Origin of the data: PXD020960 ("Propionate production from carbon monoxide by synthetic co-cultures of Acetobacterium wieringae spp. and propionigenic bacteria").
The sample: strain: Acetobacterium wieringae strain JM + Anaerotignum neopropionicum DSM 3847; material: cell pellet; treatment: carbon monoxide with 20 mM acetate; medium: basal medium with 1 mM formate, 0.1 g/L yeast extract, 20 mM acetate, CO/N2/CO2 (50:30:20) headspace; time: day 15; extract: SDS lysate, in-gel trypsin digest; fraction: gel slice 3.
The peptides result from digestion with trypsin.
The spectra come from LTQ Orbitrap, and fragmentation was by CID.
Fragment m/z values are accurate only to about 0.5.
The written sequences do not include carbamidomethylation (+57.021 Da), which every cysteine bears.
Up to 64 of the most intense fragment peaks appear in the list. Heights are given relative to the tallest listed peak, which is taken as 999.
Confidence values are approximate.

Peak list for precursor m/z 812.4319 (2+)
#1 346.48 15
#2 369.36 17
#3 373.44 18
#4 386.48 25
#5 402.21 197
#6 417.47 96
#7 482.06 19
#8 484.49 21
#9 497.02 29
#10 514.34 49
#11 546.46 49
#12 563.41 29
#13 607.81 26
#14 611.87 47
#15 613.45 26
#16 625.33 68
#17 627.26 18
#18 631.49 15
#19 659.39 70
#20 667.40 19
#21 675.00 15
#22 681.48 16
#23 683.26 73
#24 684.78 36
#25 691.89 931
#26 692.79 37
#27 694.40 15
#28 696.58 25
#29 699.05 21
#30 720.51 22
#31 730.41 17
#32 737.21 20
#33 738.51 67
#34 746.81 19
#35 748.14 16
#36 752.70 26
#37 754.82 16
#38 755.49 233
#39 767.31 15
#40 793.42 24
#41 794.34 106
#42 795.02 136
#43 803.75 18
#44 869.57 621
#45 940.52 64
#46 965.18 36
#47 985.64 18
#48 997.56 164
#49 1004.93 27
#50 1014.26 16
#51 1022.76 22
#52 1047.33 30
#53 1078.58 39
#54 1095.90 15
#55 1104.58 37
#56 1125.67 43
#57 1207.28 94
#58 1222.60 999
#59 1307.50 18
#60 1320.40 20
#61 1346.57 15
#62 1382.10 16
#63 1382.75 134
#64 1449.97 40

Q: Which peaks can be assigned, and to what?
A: {"417.47": "y3 +IER", "546.46": "y4 +E", "659.39": "y5 +L", "869.57": "y7 +PI", "940.52": "y8 +A", "997.56": "y9 +G", "1125.67": "y10 +Q", "563.41": "y10^2", "1222.60": "y11 +P", "611.87": "y11^2", "1382.75": "y12 +C", "691.89": "y12^2", "402.21": "b3 +LQC", "1078.58": "b10", "1449.97": "b13 +EIE", "738.51": "b7-NH3", "755.49": "b7 or y6-NH3"}

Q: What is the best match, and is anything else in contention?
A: LQCPQGAPILEIER
Posterior probability: 0.99

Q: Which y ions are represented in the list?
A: y3, y4, y5, y7, y8, y9, y10, y11 and y12.